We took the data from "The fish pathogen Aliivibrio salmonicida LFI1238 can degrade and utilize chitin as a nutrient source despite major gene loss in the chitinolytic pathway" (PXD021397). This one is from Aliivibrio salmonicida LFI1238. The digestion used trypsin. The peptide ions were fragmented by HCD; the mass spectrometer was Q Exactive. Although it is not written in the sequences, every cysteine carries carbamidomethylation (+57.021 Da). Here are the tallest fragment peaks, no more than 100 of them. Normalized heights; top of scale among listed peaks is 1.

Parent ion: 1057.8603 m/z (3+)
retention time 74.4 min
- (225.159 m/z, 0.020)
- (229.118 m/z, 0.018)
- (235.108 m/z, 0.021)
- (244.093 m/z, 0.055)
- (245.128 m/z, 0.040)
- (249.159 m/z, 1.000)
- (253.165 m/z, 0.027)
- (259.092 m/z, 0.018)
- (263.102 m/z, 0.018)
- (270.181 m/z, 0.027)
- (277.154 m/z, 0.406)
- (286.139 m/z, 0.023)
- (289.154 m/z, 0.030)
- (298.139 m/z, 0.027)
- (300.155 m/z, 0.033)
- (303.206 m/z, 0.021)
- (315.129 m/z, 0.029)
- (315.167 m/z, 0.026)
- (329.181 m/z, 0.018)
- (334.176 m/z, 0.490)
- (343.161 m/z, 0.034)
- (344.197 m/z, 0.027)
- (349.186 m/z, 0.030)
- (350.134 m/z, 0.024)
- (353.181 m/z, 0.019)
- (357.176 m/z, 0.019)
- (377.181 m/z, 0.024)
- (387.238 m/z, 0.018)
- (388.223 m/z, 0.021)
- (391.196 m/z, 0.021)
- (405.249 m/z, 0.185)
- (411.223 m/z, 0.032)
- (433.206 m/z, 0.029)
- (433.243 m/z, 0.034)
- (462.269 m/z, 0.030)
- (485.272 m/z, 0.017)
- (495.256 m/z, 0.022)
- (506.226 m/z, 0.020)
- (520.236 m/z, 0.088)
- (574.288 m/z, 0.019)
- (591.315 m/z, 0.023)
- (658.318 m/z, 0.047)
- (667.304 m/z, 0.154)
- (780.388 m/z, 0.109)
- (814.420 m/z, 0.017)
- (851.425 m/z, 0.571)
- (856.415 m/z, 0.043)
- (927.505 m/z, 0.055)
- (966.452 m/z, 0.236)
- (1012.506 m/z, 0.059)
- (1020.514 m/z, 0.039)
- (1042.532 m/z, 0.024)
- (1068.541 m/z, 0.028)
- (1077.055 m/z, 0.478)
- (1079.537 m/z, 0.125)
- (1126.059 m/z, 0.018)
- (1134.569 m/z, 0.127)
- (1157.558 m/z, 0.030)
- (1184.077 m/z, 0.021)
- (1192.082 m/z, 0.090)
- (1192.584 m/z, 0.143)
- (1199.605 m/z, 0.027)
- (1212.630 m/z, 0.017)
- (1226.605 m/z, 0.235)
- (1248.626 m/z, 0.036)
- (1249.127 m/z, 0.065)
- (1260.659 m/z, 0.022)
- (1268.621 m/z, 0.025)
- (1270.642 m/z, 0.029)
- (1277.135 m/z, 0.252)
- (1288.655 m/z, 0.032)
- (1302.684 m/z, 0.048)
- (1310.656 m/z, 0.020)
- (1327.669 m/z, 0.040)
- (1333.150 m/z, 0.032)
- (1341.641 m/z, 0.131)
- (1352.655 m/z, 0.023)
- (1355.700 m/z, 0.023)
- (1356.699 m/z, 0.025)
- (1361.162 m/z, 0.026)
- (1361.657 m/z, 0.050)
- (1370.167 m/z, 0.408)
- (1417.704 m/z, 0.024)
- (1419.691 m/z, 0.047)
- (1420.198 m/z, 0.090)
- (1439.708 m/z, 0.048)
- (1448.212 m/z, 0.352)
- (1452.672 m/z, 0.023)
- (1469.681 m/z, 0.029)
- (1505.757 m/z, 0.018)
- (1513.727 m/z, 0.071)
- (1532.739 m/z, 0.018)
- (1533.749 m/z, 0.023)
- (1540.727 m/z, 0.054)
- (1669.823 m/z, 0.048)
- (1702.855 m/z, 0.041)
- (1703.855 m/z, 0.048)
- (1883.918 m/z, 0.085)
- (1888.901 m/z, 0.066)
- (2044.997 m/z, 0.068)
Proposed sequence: YIGVGEGIDDLRPFVAQDFIDALFSREE 99%
Molecular formula: C144H215N35O46
Theoretical neutral mass: 3170.5560 Da
Precursor error: +1.0 ppm
Intensity explained: 72%
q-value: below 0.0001
Taxon: Aliivibrio salmonicida
Measured neutral mass: 3170.559 Da
Labelled peaks: {"y3": 433.206, "y4": 520.236, "y5": 667.304, "y6": 780.388, "y7": 851.425, "y8": 966.452, "y9": 1079.537, "y10": 1226.605, "y11": 1341.641, "y12": 1469.681, "y13": 1540.727, "y16": 1883.918, "y17++": 1020.514, "y18++": 1077.055, "y19++": 1134.569, "y20++": 1192.082, "y21++": 1248.626, "y22++": 1277.135, "y25++": 1419.691, "b2": 277.154, "b3": 334.176, "b4": 433.243, "b12": 1288.655, "y2-H2O": 259.092, "y12-NH3": 1452.672, "y18-NH3++": 1068.541, "y19-NH3++": 1126.059, "y22-NH3++": 1268.621, "y23-NH3++": 1333.150, "b7-H2O": 658.318, "b12-H2O": 1270.642, "a2": 249.159, "a4": 405.249, "a12": 1260.659, "ID internal": 229.118, "FS internal": 235.108, "QD internal": 244.093, "PF internal": 245.128, "DF internal": 263.102, "IGV internal": 270.181, "VGE internal": 286.139, "EGI internal": 300.155, "AQD internal": 315.129, "GVGE internal": 343.161, "PFV internal": 344.197, "GEGI internal": 357.176, "y20++ M+1": 1192.584, "y21++ M+1": 1249.127, "y25++ M+1": 1420.198}